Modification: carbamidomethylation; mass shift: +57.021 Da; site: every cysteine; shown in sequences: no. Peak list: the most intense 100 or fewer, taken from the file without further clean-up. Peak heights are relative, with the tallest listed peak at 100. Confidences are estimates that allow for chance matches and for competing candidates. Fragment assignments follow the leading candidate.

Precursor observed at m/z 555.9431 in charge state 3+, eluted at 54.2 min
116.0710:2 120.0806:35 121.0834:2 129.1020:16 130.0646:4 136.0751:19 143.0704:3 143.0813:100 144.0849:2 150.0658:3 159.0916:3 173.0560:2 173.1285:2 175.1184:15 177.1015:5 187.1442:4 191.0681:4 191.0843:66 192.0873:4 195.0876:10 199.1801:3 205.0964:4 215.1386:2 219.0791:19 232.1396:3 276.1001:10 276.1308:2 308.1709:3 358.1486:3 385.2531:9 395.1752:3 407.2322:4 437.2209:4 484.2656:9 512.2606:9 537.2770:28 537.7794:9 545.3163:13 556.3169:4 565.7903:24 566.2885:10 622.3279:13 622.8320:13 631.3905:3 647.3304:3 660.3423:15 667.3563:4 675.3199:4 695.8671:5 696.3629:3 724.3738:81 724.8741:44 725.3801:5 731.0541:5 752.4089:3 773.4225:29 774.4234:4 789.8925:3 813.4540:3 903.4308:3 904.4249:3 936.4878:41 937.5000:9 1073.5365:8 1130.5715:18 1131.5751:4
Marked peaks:
175.1184 y1
545.3163 y3
660.3423 y4
773.4225 y5
936.4878 y6
1073.5365 y7
537.2770 y7^2
1130.5715 y8
565.7903 y8^2
622.3279 y9^2
695.8671 y10^2
724.3738 y11^2
789.8925 y12^2
219.0791 b2
276.1001 b3
191.0843 a2
177.1015 internal-GF-CO
195.0876 internal-GH
205.0964 internal-GF
308.1709 internal-IGH
358.1486 internal-GHY
120.0806 Imm-F
136.0751 Imm-Y
121.0834 Imm-F M+1
192.0873 a2 M+1
537.7794 y7^2 M+1
566.2885 y8^2 M+1
622.8320 y9^2 M+1
696.3629 y10^2 M+1
724.8741 y11^2 M+1
725.3801 y11^2 M+2
774.4234 y5 M+1
1131.5751 y8 M+1
Peptide call: SMGFIGHYLDQK[+114.0429]R
Confidence: 99%
Modified residues: a diglycine remnant of ubiquitin on K12
Monoisotopic mass: 1664.8093 Da
Mass error: -1.1 ppm
Protein match: ATP-citrate synthase (Acly, Q91V92)
Species: Mus musculus
Observed mass: 1664.807 Da

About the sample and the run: Derived from Mus musculus. The sample: material: macrophages; treatment: interleukin-4; extract: K-ε-GG ubiquitin remnant peptide enrichment. Digestion protease: trypsin. Spectra from Q Exactive, fragmentation method HCD.